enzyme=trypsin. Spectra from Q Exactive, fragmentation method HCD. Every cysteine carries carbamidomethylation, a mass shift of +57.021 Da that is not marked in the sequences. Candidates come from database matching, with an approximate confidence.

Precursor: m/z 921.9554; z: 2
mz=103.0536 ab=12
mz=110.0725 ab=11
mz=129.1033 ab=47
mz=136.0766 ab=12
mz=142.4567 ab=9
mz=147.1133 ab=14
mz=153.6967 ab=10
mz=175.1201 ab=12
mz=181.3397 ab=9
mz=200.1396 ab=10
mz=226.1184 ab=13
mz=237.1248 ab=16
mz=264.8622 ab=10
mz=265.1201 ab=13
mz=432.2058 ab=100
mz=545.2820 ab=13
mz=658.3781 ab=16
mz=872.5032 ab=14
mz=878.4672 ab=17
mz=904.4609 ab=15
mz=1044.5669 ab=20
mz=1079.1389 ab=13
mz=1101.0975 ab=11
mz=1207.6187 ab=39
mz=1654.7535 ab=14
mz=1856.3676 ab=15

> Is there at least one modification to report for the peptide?
Negative.

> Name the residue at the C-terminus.
R (arginine).

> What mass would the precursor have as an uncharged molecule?
The m/z less the proton mass (1.00728), all multiplied by 2, is 1841.896 Da.

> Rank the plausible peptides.
#1 YTVNSAYGDTIIIPCR | very strong

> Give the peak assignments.
Imm-Y 136.0766; y1 175.1201; a2 237.1248; b2 265.1201; y3 432.2058; y4 545.2820; y5 658.3781; y7 872.5032; y9 1044.5669; y10 1207.6187

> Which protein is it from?
CD166 antigen (ALCAM, Q13740), residues 29 to 44.

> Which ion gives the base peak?
The peak at m/z 432.2058 is the ion y3, which here means the last 3 residues (PCR), charge 1+.

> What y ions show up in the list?
y1, y3, y4, y5, y7, y9 and y10.

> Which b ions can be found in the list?
b2.